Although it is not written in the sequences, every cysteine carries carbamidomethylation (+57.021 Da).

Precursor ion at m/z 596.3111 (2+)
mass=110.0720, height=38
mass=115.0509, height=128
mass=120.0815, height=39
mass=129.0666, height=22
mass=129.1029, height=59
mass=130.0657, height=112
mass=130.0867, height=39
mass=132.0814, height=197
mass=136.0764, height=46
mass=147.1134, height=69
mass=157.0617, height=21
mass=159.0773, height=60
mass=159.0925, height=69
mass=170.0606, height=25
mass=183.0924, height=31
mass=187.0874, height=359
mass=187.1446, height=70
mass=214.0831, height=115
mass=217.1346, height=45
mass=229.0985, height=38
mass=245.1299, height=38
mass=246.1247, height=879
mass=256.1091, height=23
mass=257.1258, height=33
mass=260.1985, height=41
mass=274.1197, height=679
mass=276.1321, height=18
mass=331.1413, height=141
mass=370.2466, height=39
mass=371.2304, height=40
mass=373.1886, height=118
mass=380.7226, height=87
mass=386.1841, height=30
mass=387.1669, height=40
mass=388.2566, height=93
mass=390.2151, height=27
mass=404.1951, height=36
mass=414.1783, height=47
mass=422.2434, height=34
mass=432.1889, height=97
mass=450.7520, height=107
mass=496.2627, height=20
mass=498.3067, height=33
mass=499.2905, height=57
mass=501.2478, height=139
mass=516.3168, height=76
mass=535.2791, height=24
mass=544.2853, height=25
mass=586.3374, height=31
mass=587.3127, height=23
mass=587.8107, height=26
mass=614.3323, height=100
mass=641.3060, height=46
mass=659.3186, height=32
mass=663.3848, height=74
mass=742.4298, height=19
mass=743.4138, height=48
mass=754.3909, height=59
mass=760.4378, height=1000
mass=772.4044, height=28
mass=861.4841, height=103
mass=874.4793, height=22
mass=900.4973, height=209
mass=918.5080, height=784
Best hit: SWGTPFQQLK
Reliability: almost certain, 99%
Modifications: none; Elemental formula: C56H82N14O15; Monoisotopic mass: 1190.6084 Da; Error: -0.6 ppm; Bond coverage: 8 of 9
Peak annotations: 147.11 = y_1 +K, 260.20 = y_2 +L, 388.26 = y_3 +Q, 516.32 = y_4 +Q, 663.38 = y_5 +F, 760.44 = y_6 +P, 380.72 = y_6^2, 861.48 = y_7 +T, 918.51 = y_8 +G, 274.12 = b_2 +SW, 331.14 = b_3 +G, 432.19 = b_4 +T, 129.10 = y_1-H2O, 130.09 = y_1-NH3, 370.25 = y_3-H2O, 371.23 = y_3-NH3, 498.31 = y_4-H2O, 499.29 = y_4-NH3, 743.41 = y_6-NH3, 422.24 = y_7-H2O^2, 900.50 = y_8-H2O, 450.75 = y_8-H2O^2, 544.29 = y_9-NH3^2, 256.11 = b_2-H2O, 414.18 = b_4-H2O, 246.12 = a_2, 404.20 = a_4, 587.31 = precursor-H2O^2, 159.08 = int(GT), 217.13 = int(PF-CO), 245.13 = int(PF), 257.13 = int(QQ), 373.19 = int(PFQ), 501.25 = int(PFQQ), 614.33 = int(PFQQL), 120.08 = imm F, 159.09 = imm W, 587.81 = precursor-H2O^2 isotope

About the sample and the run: The analysed material came from Homo sapiens. Fragmentation = HCD.